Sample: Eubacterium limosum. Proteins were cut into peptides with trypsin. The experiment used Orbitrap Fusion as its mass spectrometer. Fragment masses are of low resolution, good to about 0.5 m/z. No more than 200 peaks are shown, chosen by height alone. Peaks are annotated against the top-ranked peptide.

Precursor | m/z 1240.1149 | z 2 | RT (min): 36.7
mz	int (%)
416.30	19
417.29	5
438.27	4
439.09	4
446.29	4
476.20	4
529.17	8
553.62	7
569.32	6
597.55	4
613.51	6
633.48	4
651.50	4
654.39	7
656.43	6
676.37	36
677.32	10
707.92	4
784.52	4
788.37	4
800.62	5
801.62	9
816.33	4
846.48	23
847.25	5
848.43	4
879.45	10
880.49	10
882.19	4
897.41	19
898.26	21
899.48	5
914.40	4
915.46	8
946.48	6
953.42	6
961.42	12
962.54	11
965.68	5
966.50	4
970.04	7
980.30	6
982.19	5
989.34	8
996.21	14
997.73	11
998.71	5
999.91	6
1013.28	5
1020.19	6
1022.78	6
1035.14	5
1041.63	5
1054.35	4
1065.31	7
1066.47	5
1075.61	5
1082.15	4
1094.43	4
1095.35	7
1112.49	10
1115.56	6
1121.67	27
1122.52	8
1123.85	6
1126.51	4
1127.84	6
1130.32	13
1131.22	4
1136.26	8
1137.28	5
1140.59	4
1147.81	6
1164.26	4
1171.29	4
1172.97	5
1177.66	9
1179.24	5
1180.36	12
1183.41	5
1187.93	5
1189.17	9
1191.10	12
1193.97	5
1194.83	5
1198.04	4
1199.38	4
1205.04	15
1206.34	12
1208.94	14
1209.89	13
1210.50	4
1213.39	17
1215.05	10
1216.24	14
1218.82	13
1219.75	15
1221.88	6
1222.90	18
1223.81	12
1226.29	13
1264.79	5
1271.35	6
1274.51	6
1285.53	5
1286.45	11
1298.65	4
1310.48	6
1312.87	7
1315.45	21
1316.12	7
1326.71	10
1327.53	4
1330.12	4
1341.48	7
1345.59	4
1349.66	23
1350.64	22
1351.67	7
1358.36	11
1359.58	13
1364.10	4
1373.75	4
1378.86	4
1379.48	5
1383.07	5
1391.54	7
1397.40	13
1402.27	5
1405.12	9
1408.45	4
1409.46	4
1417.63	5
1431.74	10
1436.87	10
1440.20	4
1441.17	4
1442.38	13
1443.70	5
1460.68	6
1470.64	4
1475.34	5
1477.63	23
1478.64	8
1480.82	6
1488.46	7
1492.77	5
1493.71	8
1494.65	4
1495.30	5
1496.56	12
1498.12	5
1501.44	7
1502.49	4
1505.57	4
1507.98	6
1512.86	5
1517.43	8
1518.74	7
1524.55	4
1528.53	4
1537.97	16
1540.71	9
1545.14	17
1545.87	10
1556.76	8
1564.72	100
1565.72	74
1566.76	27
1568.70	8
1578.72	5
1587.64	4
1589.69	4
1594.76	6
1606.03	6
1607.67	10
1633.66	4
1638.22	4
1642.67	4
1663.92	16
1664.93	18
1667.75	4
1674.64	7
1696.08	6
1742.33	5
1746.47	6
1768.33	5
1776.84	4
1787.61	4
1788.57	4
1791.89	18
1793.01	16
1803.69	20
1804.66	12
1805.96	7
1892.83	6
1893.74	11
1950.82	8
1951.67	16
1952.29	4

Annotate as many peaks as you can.
* 416.30 = y4
* 529.17 = y5 +I
* 676.37 = y6 +F
* 846.48 = y8 +GL
* 961.42 = y9 +D
* 1121.67 = y10 +C[Carbamidomethyl]
* 1349.66 = y12 +LD
* 1477.63 = y13 +Q
* 1564.72 = y14 +S
* 1663.92 = y15 +V
* 1791.89 = y17 +GA
* 1892.83 = y18 +T
* 816.33 = b8
* 915.46 = b9 +V
* 1518.74 = b14
* 1633.66 = b15 +D
* 1803.69 = b17 +GL
* 1950.82 = b18 +F
* 1460.68 = y13-NH3
* 569.32 = b5-H2O
* 897.41 = b9-H2O
* 1112.49 = b11-H2O
* 788.37 = a8
* 417.29 = y4 iso1
* 677.32 = y6 iso1
* 1122.52 = y10 iso1
* 1350.64 = y12 iso1
* 1478.64 = y13 iso1
* 1565.72 = y14 iso1
* 1664.93 = y15 iso1
* 1793.01 = y17 iso1
* 1804.66 = b17 iso1

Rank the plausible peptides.
LENTETGAVSQLDC[Carbamidomethyl]DGLFIAIGR [0.99]

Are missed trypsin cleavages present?
None present.

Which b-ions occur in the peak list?
b8, b9, b14, b15, b17 and b18.

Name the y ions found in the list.
y4, y5, y6, y8, y9, y10, y12, y13, y14, y15, y17 and y18.